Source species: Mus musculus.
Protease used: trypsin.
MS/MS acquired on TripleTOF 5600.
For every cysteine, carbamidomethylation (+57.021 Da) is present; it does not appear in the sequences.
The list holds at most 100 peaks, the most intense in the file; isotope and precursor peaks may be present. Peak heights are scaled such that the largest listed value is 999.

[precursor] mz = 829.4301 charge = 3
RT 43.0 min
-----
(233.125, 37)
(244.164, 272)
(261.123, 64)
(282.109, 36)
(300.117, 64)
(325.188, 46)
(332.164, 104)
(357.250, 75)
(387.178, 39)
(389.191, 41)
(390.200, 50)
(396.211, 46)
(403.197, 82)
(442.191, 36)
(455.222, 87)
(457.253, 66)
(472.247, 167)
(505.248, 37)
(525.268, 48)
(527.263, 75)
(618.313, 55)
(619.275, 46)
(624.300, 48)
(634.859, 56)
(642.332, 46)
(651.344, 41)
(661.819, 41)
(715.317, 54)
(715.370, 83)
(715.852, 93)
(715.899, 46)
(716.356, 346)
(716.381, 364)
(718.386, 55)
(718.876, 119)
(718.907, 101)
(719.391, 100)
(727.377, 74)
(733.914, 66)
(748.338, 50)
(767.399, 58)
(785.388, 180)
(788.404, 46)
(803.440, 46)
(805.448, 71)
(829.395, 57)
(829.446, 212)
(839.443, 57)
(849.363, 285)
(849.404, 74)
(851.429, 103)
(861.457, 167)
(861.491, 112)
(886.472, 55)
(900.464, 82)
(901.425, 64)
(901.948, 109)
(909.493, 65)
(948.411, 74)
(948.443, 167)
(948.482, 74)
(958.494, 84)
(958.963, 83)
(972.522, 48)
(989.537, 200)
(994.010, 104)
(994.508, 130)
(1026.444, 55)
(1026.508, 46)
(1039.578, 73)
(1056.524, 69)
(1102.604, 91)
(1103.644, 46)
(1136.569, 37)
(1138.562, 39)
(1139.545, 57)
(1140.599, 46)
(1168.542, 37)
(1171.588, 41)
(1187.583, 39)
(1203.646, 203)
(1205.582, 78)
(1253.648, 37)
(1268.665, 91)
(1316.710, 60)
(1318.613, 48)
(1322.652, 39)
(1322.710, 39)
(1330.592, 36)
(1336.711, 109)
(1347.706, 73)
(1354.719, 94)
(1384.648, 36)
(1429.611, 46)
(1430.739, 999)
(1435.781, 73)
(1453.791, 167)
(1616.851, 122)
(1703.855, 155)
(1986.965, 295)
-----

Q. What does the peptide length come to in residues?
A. 23 residues in total.

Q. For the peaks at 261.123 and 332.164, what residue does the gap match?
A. Difference 71.041, in line with alanine (A) (residue mass 71.037).

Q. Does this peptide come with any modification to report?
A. Yes, the peptide carries oxidation on M1.

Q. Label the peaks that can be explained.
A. 244.164 (y_2); 357.250 (y_3); 861.491 (y_8); 989.537 (y_9); 1102.604 (y_10); 1347.706 (y_12); 788.404 (y_14^2); 994.010 (y_18^2); 261.123 (b_2); 332.164 (b_3); 403.197 (b_4); 727.377 (b_7); 1026.508 (b_10); 1384.648 (b_13); 972.522 (y_9-NH3); 994.508 (y_18^2+i)

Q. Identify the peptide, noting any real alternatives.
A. M[Oxidation]LAAPINPSDINMIQGNYGLLPK
Conf.: 99%

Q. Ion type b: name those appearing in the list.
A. b2, b3, b4, b7, b10 and b13.

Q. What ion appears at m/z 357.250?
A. Peak at m/z 357.250, assigned y_3: the last 3 residues (LPK), charge 1+.